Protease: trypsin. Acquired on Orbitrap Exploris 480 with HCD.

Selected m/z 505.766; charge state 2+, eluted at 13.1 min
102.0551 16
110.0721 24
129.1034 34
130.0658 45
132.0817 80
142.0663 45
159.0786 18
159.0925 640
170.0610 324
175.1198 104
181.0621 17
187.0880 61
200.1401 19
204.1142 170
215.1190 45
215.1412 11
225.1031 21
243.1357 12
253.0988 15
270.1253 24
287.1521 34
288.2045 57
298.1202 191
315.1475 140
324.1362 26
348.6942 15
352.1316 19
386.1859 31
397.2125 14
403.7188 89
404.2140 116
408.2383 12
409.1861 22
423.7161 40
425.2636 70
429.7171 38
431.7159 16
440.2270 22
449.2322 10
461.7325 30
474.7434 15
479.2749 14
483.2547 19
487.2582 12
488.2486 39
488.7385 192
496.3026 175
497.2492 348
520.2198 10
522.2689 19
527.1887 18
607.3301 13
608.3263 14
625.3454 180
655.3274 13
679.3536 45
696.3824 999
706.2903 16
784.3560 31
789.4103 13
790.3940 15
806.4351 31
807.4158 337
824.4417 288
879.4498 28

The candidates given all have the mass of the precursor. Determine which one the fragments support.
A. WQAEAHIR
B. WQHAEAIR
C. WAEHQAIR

Answer: A, WQAEAHIR.

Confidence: firm, 99%
Peaks accounted for:
  696.3824 y6
  159.0925 immonium W
  497.2492 p-NH3^2
  807.4158 y7-NH3
  824.4417 y7
  298.1202 b2-NH3
  625.3454 y5
  496.3026 y4
  315.1475 b2
  404.2140 y7-NH3^2
  175.1198 y1
  403.7188 y7-H2O^2
  425.2636 y3
  288.2045 y2
  679.3536 y6-NH3
  287.1521 a2
  386.1859 b3
  806.4351 y7-H2O
  110.0721 immonium H
  409.1861 int. AEAH
  102.0551 immonium E
  348.6942 y6^2
  479.2749 y4-NH3
  607.3301 y5-H2O
  408.2383 y3-NH3